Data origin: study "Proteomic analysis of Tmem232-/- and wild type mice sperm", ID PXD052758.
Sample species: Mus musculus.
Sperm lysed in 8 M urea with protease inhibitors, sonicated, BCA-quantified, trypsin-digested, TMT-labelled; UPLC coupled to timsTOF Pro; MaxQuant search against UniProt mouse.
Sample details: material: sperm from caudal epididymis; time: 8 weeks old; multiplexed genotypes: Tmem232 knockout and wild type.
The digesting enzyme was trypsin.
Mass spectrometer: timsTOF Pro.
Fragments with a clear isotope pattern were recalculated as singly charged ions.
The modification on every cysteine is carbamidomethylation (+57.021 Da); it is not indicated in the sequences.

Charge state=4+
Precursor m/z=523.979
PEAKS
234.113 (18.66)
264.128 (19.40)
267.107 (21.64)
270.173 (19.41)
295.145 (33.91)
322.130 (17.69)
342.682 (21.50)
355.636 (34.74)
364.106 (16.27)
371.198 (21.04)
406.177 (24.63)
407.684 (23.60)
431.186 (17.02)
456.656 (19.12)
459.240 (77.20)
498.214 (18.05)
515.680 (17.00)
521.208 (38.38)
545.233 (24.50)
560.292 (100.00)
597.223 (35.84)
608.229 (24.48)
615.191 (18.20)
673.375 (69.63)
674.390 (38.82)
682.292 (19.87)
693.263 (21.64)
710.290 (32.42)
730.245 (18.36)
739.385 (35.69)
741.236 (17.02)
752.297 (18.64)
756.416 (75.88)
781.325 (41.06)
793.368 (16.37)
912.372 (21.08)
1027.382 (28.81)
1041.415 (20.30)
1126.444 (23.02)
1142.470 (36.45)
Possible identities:
- PSQMEHAMETMM[Oxidation]LTFHR (55%)
- PSQMEHAMETM[Oxidation]MLTFHR (45%)
Neutral mass: 2091.887 Da
Explained peaks under the best match:
mz,ion
267.107,internal-EH
459.240,y3
521.208,b9^2
560.292,y4
673.375,y5
682.292,a6
693.263,b6-NH3
710.290,b6
756.416,y6-CH4SO
781.325,b7
912.372,b8
1041.415,b9